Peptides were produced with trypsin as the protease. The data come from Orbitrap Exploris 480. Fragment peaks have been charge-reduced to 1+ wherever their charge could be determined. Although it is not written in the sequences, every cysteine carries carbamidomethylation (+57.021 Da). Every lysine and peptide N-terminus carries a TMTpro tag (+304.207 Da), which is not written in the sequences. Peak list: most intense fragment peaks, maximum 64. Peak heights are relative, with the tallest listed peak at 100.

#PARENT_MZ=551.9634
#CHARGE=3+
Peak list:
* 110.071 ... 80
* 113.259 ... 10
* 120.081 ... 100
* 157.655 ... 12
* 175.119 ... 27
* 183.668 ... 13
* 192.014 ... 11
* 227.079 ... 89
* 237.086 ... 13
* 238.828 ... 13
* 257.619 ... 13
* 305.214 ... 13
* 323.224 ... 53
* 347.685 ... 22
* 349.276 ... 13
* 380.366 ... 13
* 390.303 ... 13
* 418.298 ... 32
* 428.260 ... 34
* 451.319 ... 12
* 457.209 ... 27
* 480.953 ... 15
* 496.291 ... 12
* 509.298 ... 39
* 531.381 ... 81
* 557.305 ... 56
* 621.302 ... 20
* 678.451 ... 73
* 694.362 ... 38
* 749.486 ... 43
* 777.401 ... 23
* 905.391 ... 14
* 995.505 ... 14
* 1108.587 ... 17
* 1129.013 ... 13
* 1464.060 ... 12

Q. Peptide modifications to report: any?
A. Yes. Present: oxidation on M5 and oxidation on M8.

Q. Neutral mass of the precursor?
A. 1652.868 Da; that is (m/z − 1.00728) times 3.

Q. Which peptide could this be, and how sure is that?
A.
- ILFAM[Oxidation]HEM[Oxidation]GLR - almost certain

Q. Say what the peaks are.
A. 110.071: immonium H | 120.081: immonium F | 175.119: y1 | 305.214: tag ion | 390.303: a1 | 418.298: b1 | 428.260: y4-CH4SO | 531.381: b2 | 557.305: y5-CH4SO | 621.302: y5 | 678.451: b3 | 694.362: y6-CH4SO | 749.486: b4 | 905.391: y7